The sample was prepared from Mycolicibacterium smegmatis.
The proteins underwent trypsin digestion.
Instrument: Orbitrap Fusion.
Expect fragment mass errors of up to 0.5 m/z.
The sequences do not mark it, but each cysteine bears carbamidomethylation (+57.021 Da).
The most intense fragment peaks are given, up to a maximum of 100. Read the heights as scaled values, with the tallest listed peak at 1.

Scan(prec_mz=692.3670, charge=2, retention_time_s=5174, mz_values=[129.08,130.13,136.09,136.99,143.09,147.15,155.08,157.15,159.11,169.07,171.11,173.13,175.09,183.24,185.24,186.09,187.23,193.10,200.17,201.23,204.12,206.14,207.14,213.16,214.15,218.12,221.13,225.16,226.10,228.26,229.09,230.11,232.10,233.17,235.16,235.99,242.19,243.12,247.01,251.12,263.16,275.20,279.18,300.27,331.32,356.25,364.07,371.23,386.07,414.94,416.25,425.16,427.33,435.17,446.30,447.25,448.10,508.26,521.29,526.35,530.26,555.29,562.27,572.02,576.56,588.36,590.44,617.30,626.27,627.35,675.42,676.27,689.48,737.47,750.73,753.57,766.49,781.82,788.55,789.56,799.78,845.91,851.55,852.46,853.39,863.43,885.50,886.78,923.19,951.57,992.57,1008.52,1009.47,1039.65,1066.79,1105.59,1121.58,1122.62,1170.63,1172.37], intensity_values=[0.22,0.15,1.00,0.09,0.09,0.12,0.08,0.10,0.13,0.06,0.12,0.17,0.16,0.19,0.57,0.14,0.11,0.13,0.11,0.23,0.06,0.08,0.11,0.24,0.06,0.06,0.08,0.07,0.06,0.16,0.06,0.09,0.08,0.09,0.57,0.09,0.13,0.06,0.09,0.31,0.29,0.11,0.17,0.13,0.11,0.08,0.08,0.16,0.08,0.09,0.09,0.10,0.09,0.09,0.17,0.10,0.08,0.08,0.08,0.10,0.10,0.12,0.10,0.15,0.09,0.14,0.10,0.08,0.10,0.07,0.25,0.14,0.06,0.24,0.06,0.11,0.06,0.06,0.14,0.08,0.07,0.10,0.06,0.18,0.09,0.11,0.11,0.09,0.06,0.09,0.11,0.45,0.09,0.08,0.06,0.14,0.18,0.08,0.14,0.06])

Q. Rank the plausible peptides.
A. YVIGVDFGTLSGR - 0.99

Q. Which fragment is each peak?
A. 157.15 is y1-H2O, 175.09 is y1, 232.10 is y2, 235.16 is a2, 263.16 is b2, 590.44 is y6, 737.47 is y7, 766.49 is a7, 851.55 is b8, 852.46 is y8, 853.39 is y8 M+1, 951.57 is y9, 1008.52 is y10, 1009.47 is y10 M+1, 1121.58 is y11, 1122.62 is y11 M+1

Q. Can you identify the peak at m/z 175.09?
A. What appears at m/z 175.09 is y1, namely the last residue (R), charge 1+.

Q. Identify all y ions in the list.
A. y1, y2, y6, y7, y8, y9, y10 and y11.

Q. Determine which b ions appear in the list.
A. b2 and b8.